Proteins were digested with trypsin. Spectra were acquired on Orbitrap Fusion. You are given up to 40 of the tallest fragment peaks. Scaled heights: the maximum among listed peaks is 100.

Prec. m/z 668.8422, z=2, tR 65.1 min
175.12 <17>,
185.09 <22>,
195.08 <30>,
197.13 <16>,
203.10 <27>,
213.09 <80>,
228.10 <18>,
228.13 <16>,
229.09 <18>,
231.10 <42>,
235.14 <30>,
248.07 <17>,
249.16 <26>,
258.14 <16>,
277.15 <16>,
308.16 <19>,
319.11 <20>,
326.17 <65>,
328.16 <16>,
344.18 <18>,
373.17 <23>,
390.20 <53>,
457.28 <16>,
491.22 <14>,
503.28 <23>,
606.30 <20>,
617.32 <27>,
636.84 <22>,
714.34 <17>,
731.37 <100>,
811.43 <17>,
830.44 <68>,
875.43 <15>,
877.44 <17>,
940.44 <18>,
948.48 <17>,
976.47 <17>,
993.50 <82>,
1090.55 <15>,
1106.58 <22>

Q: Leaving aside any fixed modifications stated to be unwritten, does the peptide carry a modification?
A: No, nothing to report.

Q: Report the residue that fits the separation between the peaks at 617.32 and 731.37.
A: Spacing 114.05 -> asparagine (N), residue mass 114.04.

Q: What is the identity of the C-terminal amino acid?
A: Lysine, symbol K.

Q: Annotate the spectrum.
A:
mz,ion
390.20,y3
503.28,y4
617.32,y5
731.37,y6
830.44,y7
993.50,y8
1106.58,y9
231.10,b2
344.18,b3
258.14,y2-18
373.17,y3-17
714.34,y6-17
976.47,y8-17
213.09,b2-18
326.17,b3-18
203.10,a2
228.13,int NI
229.09,int NN
249.16,int IY-28
277.15,int IY
328.16,int VNN
491.22,int YVNN

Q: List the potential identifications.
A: {"ETIYVNNINEK": "99%"}

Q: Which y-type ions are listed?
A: y3, y4, y5, y6, y7, y8 and y9.

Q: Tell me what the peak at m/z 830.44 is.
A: Ion: y7. m/z: 830.44. Corresponds to the last 7 residues (VNNINEK), charge 1+.